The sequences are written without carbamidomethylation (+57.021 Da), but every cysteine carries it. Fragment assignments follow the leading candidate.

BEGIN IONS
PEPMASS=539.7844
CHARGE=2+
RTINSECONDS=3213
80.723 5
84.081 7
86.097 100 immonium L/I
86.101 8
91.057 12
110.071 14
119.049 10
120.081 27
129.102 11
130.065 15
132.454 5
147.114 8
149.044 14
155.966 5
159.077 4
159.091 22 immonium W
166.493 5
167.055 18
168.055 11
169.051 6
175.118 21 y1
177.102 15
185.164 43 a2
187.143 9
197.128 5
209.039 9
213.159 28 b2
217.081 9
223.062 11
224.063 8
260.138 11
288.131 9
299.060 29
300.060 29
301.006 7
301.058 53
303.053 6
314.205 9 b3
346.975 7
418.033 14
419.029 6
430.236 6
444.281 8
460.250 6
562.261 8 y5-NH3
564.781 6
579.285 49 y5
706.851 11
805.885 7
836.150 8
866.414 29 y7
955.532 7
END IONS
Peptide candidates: {"VITWPGSYR": 0.98}
Calculated monoisotopic mass: 1077.5607 Da | Explained intensity: 39% | Backbone bonds with an ion: 4 of 8 | Observed mass: 1077.554 Da

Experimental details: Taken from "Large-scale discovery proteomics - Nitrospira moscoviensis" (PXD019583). Sample source (organism): Nitrospira moscoviensis. Experimental condition: run type: fraction series; strain: M-1; genome: NZ_CP011801.1; material: cells; medium: NOB mineral salts medium with nitrite; setting: membrane bioreactor, steady state; extract: soluble protein fraction, high pH reversed-phase fractionated; fraction: high pH fraction 8. The peptides come from proteins digested with trypsin. Acquisition instrument: Q Exactive.